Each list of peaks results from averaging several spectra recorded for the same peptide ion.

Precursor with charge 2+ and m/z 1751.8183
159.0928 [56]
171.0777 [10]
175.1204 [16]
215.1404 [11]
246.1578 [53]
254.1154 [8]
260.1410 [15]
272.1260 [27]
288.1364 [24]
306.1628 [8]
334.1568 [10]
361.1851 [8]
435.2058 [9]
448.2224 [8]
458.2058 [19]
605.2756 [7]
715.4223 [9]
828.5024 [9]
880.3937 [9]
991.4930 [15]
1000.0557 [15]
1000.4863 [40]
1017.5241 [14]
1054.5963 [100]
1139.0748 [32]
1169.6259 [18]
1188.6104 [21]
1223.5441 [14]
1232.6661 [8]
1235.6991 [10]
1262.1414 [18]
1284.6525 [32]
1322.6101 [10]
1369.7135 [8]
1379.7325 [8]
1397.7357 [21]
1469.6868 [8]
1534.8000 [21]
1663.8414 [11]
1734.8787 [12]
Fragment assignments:
175.1204  y1
246.1578  y2
361.1851  y3
715.4223  y6
828.5024  y7
1054.5963  y9
1169.6259  y10
1284.6525  y11
1397.7357  y12
1534.8000  y13
1663.8414  y14
1734.8787  y15
1017.5241  y17^2+
1139.0748  y20^2+
1188.6104  y21^2+
1262.1414  y22^2+
1379.7325  y12-H2O
260.1410  internal TW-CO
288.1364  internal TW
306.1628  internal WF-CO
334.1568  internal WF
435.2058  internal TWF
159.0928  imm(W)
Best hit: EMPM(+15.99)STTWFVGADWLAEHIDDPEIQIIDAR, probability 0.60; EM(+15.99)PMSTTWFVGADWLAEHIDDPEIQIIDAR, probability 0.30; EMPMSTTW(+15.99)FVGADWLAEHIDDPEIQIIDAR, probability 0.10
These differ only in where the modification sits.

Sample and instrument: The analysed material came from Escherichia coli. Fragmentation method: HCD.